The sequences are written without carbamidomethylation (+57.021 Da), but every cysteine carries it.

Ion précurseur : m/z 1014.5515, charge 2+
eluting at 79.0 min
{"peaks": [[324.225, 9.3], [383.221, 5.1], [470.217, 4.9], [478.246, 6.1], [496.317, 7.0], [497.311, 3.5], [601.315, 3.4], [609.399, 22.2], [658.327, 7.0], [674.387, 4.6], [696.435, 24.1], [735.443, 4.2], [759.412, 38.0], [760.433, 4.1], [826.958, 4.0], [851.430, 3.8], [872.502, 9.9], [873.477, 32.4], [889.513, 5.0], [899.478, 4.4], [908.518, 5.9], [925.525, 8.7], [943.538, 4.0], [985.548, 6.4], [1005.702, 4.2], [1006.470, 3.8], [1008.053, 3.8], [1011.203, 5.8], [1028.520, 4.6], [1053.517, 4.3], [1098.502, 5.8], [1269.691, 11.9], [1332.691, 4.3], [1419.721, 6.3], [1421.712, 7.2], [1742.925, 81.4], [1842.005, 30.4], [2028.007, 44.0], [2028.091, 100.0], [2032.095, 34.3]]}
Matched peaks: 478.25 y4, 759.41 y7, 872.50 y8, 943.54 y9, 1332.69 y13, 1419.72 y14, 1742.93 y17, 1842.01 y18, 383.22 b4, 496.32 b5, 609.40 b6, 696.44 b7, 925.53 b10, 1269.69 b13, 658.33 y13-NH3^2, 735.44 b8-H2O
Sequence: SVVPLISGTACAIPAIMATR
ID confidence: confident
Close rivals: nothing close
Mods: only the fixed ones
Formula: C88H154N24O26S2
Theoretical neutral mass: 2027.0908 Da
Precursor error: -1.1 ppm
Explained intensity: 47%
Backbone bonds with an ion: 11 of 19
Observed mass: 2027.088 Da
Order not shown by the fragments: S1-V2, G8-A10, P14-I16, M17-R20

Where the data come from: This sample is of Flavobacterium johnsoniae origin. Conditions of this sample: medium: CYE medium. Enzyme: trypsin. Source instrument: timsTOF Pro.